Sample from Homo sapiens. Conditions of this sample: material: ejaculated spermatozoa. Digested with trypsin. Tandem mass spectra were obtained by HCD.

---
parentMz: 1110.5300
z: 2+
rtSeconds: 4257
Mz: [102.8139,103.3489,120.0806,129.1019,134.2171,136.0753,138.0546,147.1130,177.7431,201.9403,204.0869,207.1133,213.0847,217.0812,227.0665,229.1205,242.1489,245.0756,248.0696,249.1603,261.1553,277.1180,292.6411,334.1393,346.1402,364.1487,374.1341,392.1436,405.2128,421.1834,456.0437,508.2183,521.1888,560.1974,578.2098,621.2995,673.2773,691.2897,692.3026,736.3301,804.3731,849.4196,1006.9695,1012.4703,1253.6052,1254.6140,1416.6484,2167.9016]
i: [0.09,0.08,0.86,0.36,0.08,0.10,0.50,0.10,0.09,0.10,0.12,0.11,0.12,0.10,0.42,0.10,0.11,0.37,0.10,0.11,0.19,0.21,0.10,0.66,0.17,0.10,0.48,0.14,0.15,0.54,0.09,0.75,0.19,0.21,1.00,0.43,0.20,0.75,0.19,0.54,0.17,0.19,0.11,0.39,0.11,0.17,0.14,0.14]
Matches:
  [+42.0106]-DSFEGLLYLQYLDLSC[+57.0215]NK 99%
Mods: acetylation on the N-terminus and carbamidomethylation on C16
Molecular formula: C100H150N22O33S
Theoretical neutral mass: 2219.0456 Da
Precursor error: -0.1 ppm
Protein match: Leucine-rich repeat-containing protein 37B (LRRC37B, Q96QE4)
Position in protein: 597-614
Stretches of unproven order: D1-S2, L9-Q10
Assigned peaks:
120.08 → imm(F)
129.10 → y1-H2O
136.08 → imm(Y)
147.11 → y1
217.08 → a2
227.07 → b2-H2O
242.15 → internal LQ
245.08 → b2
248.07 → internal SC[+57.0215]
261.16 → y2
277.12 → internal FE
334.14 → internal FEG
364.15 → a3
374.13 → b3-H2O
392.14 → b3
405.21 → internal YLQ
421.18 → y3
508.22 → y4
521.19 → b4
560.20 → b5-H2O
578.21 → b5
621.30 → y5
673.28 → b6-H2O
691.29 → b6
736.33 → y6
804.37 → b7
849.42 → y7
1012.47 → y8
1253.61 → y10
1254.61 → y10 13C